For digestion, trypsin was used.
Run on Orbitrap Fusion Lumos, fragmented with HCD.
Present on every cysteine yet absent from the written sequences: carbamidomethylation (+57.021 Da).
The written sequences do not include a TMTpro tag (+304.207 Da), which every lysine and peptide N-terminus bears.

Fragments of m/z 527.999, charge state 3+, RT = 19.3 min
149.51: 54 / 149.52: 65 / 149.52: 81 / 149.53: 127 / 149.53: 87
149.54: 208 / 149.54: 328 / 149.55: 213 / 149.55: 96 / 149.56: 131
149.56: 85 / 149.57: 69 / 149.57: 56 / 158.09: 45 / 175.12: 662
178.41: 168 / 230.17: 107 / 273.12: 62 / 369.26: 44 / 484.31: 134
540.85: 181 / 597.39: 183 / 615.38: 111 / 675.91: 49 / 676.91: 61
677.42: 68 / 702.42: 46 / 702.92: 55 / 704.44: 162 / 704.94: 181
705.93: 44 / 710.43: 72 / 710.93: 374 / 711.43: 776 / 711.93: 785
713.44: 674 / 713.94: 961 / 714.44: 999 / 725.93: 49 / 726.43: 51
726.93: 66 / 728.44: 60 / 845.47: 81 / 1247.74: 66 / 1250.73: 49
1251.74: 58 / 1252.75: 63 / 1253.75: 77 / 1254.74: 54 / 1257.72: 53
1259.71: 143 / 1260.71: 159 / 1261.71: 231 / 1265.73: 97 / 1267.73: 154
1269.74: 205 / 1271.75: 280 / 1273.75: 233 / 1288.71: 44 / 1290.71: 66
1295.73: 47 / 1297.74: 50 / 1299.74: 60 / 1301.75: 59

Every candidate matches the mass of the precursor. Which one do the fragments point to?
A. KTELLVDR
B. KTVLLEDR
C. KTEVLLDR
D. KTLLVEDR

Answer: A
The b and y ions that match come to 8 for A, 4 for B, 6 for C and 4 for D.

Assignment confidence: 0.98
Fragment ions: 158.09 [y1-NH3], 175.12 [y1], 273.12 [y2-NH3], 369.26 [b1++], 484.31 [b3++], 540.85 [b4++], 597.39 [b5++], 615.38 [y5], 704.44 [b7++], 704.94 [b7++ isotope], 845.47 [y7]